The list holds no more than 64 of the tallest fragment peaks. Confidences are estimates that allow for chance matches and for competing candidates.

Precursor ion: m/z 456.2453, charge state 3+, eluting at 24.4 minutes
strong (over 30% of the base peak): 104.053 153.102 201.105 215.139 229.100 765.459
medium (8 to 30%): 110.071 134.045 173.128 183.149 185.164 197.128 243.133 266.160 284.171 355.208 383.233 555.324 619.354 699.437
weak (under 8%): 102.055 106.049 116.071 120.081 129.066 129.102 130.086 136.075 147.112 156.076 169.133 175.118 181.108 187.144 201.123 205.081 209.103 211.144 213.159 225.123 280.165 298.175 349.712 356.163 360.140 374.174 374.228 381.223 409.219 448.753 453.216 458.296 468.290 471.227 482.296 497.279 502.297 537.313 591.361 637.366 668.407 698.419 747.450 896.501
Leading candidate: ELMPMPISLAHK
Chance of being right: 99%
Close rivals: none found
Formula: C61H103N15O16S2 | Theoretical neutral mass: 1365.7149 Da | Mass error: -0.6 ppm | Intensity explained: 77% | Bond coverage: 10 of 11 | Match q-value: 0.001 | Measured neutral mass: 1365.714 Da
Matched peaks:
* 104.053 = immonium M
* 201.105 = int(MP-28)
* 765.459 = y7
* 215.139 = a2
* 229.100 = int(MP)
* 555.324 = y5
* 383.233 = y7^2
* 183.149 = int(PI-28)
* 284.171 = y2
* 110.071 = immonium H
* 243.133 = b2
* 355.208 = y3
* 266.160 = y2-18
* 173.128 = int(IS-28)
* 619.354 = int(PISLAH)
* 209.103 = int(AH)
* 360.140 = int(MPM)
* 211.144 = int(PI)
* 668.407 = y6
* 147.112 = y1
* 129.102 = y1-18
* 102.055 = a1
* 225.123 = b2-18
* 747.450 = y7-18
* 356.163 = b3-18
* 448.753 = y8^2
* 298.175 = int(PIS)
* 482.296 = int(PISLA)
* 896.501 = y8
* 409.219 = int(SLAH)
* 537.313 = y5-18
* 497.279 = y9^2
* 130.086 = y1-17
* 374.228 = y7-18^2
* 468.290 = y4
* 471.227 = b4
* 201.123 = int(IS)
* 453.216 = b4-18
* 374.174 = b3
* 280.165 = int(PIS-18)
* 181.108 = int(AH-28)

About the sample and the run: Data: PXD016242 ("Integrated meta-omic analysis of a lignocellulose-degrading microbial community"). The sample: organism: SEM1b microbial consortium (Ruminiclostridium thermocellum, Coprothermobacter proteolyticus, Methanothermobacter thermautotrophicus and others); material: cells from culture; medium: spruce cellulose medium; time: 18 h. The enzyme used for digestion was trypsin. The fragmentation method was HCD, and the measurements were made on Q Exactive.